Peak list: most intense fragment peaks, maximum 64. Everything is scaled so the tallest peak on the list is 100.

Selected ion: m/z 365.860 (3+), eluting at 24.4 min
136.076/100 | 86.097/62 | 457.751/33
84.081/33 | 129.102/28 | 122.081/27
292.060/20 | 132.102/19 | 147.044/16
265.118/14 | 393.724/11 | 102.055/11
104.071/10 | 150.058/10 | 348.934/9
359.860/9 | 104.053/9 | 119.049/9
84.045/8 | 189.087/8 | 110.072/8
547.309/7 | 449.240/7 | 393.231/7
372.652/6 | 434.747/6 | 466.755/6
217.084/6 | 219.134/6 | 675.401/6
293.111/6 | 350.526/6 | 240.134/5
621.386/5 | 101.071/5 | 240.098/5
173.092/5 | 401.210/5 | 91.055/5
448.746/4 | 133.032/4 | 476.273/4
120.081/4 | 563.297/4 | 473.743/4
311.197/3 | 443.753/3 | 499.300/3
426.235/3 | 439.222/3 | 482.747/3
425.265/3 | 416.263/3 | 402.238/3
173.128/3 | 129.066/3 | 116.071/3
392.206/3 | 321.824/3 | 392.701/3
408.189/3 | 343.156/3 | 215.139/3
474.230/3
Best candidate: YEQKAKESL - 0.99
Modifications: none; Calculated monoisotopic mass: 1094.5608 Da; Explained intensity: 59%; Bond coverage: 7 of 8; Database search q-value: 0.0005; Protein's organism: Homo sapiens; Measured neutral mass: 1094.558 Da
Peaks accounted for: 132.102: y(1), 219.134: y(2), 476.273: y(4), 547.309: y(5), 675.401: y(6), 402.238: y(7)++, 466.755: y(8)++, 293.111: b(2), 439.222: b(7)++, 482.747: b(8)++, 393.231: y(7)-H2O++, 393.724: y(7)-NH3++, 457.751: y(8)-H2O++, 473.743: b(8)-H2O++, 474.230: b(8)-NH3++, 265.118: a(2), 359.860: precursor-H2O+++, 189.087: internal ES-CO, 217.084: internal ES, 84.045: immonium E-H2O, 84.081: immonium K-NH3, 86.097: immonium L/I, 101.071: immonium Q, 102.055: immonium E, 136.076: immonium Y

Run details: This sample is of Homo sapiens origin. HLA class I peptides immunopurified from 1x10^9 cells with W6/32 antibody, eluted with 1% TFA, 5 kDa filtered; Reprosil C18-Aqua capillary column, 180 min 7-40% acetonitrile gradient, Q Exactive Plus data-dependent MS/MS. Recorded for this sample: strain: HMy2.C1R transfected with HLA-B*40:02; material: B lymphoblastoid cells; extract: HLA class I-bound peptides (W6/32 immunoaffinity, acid elution). The peptides went into the measurement without being digested by a protease. Peptides were fragmented with HCD.